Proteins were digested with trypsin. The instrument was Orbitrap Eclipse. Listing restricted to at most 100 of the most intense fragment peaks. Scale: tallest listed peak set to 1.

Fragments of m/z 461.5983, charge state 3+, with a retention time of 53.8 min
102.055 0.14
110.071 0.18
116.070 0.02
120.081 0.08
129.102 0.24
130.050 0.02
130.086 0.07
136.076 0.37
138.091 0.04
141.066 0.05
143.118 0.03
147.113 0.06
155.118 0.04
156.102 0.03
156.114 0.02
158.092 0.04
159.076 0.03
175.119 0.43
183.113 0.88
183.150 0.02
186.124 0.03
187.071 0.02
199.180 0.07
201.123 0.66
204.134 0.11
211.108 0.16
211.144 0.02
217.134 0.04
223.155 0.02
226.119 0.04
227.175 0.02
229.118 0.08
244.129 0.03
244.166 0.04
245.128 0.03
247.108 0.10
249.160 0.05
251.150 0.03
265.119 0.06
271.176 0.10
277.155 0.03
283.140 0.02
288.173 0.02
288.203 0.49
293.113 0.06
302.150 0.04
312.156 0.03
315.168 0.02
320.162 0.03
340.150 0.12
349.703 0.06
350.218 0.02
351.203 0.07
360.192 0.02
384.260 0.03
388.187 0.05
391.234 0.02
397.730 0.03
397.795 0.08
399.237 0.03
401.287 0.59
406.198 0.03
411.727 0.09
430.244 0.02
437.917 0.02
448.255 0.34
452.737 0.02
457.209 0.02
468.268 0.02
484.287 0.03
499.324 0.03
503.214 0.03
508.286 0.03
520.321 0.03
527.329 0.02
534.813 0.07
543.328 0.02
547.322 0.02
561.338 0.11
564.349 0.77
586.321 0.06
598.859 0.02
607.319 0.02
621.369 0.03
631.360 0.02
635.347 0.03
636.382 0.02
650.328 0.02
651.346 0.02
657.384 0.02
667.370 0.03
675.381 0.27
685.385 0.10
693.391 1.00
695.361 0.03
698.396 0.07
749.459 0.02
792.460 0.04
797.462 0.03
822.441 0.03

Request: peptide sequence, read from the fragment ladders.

For precursor m/z 461.5983 and charge 3+: neutral mass 1381.773 Da.

Reading the y ions from the C-terminus, with water plus a proton (19.018) as the start:
y1 147.113: +128.095 = K
y2 204.134: +57.021 = G
y3 351.203: +147.069 = F
y4 448.255: +97.052 = P
y5 561.338: +113.083 = L/I
y6 698.396: +137.058 = H
y7 797.462: +99.066 = V
Subtracting the last y ion from MH+: 585.32 = an open gap

b series (read from the N-terminus; start 1.007, a proton):
b(n) 187.071: +186.064 = a gap consistent with W, or A + D, or E + G
b(n) 315.168: +128.097 = K
b(n) 586.321: +271.153 = an open gap
b(n) 685.385: +99.064 = V
b(n) 822.441: +137.056 = H

Putting the steps together: {186.064}K{271.153}VHLPFGK. This is not a full sequence. L stands for leucine or isoleucine, which have the same mass.

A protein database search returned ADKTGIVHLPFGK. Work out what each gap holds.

The gap of 186.064 is AD, calculated 186.064.
The gap of 271.153 is TGI, calculated 271.153.
Peptide mass: 1381.772 Da (calculated).

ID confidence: 99%
Marked peaks:
147.113  y1
204.134  y2
351.203  y3
448.255  y4
561.338  y5
698.396  y6
349.703  y6^2
797.462  y7
399.237  y7^2
484.287  y9^2
534.813  y10^2
598.859  y11^2
437.917  y12^3
187.071  b2
315.168  b3
586.321  b6
685.385  b7
822.441  b8
411.727  b8^2
468.268  b9^2
129.102  y1-H2O
130.086  y1-NH3
186.124  y2-H2O
430.244  y4-H2O
667.370  b7-H2O
508.286  b10-NH3^2
159.076  a2
110.071  imm H
120.081  imm F
Likely co-fragmented peptide: EVEYLLR, charge 2, m/z 461.26; its peaks: y1 175.119, b2 229.118, y2 288.203, y3 401.287, y4 564.349, y5 693.391, y6 792.460